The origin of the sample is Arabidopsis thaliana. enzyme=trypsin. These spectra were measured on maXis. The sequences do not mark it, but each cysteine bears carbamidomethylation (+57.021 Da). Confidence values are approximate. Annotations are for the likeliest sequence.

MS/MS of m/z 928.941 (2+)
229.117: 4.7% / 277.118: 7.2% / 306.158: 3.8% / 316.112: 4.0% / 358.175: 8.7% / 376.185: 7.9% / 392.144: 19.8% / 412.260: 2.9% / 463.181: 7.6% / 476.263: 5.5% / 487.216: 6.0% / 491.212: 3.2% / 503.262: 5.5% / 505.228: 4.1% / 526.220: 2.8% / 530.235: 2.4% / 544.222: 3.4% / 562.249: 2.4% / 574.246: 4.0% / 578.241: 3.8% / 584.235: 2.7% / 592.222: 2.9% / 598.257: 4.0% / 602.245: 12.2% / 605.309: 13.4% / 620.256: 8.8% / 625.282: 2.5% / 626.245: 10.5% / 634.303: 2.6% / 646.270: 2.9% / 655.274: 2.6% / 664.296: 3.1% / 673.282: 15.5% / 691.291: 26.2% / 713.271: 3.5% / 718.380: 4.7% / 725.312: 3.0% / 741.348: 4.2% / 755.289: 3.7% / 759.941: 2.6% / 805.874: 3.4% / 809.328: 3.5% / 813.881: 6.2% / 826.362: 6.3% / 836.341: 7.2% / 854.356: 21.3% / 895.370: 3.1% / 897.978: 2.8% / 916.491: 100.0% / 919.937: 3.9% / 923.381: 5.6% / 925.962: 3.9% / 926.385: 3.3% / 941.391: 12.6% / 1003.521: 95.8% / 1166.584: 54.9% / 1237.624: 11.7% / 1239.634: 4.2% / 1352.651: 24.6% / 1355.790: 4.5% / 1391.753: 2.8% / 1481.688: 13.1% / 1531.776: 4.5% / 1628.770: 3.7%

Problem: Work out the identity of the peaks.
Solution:
* 306.158 = y2
* 476.263 = y4
* 605.309 = y5
* 916.491 = y8
* 1003.521 = y9
* 1166.584 = y10
* 1237.624 = y11
* 1352.651 = y12
* 1481.688 = y13
* 741.348 = y13^2+
* 1628.770 = y14
* 229.117 = b2
* 376.185 = b3
* 505.228 = b4
* 620.256 = b5
* 691.291 = b6
* 854.356 = b7
* 941.391 = b8
* 805.874 = y14-18^2+
* 358.175 = b3-18
* 487.216 = b4-18
* 602.245 = b5-18
* 673.282 = b6-18
* 836.341 = b7-18
* 923.381 = b8-18
* 826.362 = a7
* 919.937 = precursor-18^2+
* 277.118 = FE internal
* 316.112 = EDA internal
* 392.144 = FED internal
* 463.181 = FEDA internal
* 491.212 = VFED internal

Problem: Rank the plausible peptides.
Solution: EVFEDAYSPTIEAVMR, 0.99

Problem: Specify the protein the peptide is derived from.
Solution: Uncharacterized protein F8M21_160 (F8M21_160, Q9LXF5), residues 337 to 352; it is shared, with other genes numbering 2.